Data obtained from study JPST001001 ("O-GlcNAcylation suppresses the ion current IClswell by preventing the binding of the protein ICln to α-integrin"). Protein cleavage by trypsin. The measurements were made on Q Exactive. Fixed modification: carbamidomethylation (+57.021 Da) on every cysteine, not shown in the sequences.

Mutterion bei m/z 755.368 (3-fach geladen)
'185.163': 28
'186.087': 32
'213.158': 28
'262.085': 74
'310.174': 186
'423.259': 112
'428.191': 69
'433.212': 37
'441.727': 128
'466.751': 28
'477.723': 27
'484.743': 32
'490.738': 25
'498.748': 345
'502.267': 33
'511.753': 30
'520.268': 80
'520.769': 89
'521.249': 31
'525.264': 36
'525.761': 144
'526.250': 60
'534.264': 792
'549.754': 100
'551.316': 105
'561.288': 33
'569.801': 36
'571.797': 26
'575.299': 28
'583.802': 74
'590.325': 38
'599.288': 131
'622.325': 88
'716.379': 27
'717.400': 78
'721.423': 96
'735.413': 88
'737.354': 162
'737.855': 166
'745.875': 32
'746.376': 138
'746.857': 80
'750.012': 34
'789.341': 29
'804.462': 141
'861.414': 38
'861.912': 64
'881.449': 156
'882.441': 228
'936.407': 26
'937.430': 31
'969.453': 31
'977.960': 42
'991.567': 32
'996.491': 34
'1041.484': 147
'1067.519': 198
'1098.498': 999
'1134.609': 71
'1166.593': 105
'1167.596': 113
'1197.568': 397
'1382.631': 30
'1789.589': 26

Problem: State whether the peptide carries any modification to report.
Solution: Yes, modified as follows: oxidation on M8.

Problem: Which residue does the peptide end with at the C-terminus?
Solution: K, that is, lysine.

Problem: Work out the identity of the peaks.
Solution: 310.174 is y2+, 423.259 is y3+, 551.316 is y4+, 721.423 is y6+, 881.449 is y7+, 1041.484 is y8+, 521.249 is y8++, 1098.498 is y9+, 549.754 is y9++, 1197.568 is y10+, 599.288 is y10++, 1382.631 is y12+, 213.158 is b2+, 622.325 is b6+, 735.413 is b7+, 882.441 is b8+, 441.727 is b8++, 996.491 is b9+, 498.748 is b9++, 1067.519 is b10+, 534.264 is b10++, 1166.593 is b11+, 583.802 is b11++, 977.960 is b18++, 717.400 is b7-H2O+, 433.212 is b8-NH3++, 525.264 is b10-H2O++, 525.761 is b10-NH3++, 969.453 is b18-NH3++, 185.163 is a2+, 186.087 is int(NA), 262.085 is int(M[Oxidation]N), 1167.596 is b11+ 13C

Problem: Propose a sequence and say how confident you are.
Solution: VIHNASIM[Oxidation]NAVGCCGLQLYK
Conf.: 99%
Runners-up: none close

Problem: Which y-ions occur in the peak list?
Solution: y2, y3, y4, y6, y7, y8, y9, y10 and y12.